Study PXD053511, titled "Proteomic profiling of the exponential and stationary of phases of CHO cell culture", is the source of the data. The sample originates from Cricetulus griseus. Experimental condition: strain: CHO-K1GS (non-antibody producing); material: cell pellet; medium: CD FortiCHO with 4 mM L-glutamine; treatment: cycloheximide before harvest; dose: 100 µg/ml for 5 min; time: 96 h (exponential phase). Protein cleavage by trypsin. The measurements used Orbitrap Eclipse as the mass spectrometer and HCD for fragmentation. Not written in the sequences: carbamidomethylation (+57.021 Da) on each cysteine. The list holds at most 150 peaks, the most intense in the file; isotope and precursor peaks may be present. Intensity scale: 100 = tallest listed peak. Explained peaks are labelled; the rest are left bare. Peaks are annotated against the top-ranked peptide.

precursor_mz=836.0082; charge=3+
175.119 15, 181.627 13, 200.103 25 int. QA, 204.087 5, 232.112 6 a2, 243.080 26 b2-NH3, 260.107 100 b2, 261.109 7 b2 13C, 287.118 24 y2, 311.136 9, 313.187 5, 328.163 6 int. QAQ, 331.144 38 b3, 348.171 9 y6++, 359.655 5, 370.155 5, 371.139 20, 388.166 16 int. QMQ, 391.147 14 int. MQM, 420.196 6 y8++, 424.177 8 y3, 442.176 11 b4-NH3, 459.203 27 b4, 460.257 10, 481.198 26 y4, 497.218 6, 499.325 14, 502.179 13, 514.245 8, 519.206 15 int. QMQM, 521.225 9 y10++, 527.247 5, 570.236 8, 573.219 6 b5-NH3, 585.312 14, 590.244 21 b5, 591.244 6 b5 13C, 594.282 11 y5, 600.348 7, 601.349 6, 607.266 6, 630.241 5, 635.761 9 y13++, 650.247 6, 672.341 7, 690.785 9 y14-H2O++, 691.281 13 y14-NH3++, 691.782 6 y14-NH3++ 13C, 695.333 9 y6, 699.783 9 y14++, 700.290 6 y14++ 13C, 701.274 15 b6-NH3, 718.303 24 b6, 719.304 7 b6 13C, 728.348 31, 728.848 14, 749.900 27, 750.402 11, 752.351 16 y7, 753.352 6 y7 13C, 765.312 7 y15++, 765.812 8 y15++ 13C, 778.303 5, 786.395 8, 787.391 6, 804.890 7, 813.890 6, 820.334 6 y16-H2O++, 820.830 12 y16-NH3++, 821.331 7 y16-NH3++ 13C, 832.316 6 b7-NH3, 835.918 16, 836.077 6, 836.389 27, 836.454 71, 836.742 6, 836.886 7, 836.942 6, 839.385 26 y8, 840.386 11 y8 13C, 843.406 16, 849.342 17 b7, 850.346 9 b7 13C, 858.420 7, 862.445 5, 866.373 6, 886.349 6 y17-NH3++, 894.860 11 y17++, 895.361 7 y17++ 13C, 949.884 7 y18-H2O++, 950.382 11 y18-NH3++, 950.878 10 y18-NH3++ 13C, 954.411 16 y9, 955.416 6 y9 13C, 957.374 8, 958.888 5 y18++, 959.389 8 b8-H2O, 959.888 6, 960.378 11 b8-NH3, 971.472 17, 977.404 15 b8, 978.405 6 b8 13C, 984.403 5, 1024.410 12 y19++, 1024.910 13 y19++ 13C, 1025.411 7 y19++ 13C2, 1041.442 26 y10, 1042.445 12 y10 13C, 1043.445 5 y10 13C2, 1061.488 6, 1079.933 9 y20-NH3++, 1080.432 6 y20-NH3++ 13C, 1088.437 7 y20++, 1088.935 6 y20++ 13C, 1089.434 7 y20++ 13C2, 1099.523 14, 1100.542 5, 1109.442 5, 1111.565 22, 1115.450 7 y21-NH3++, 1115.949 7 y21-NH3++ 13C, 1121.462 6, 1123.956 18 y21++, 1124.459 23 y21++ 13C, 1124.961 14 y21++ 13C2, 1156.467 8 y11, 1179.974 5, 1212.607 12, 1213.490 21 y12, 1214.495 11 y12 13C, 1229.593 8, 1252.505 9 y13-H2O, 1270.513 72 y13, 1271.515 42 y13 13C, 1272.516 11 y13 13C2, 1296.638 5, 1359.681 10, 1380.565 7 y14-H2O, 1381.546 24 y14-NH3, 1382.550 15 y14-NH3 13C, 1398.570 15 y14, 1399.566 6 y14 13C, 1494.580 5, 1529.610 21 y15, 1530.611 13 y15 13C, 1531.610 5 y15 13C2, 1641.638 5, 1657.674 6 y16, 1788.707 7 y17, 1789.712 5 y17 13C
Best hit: MQAQMQMQMQGGDSDSGTLGHHM - secure, 99%
PTMs: none; Chemical formula: C97H156N32O36S5; Theoretical neutral mass: 2504.9964 Da; Taxon: Cricetulus griseus; Observed mass: 2505.003 Da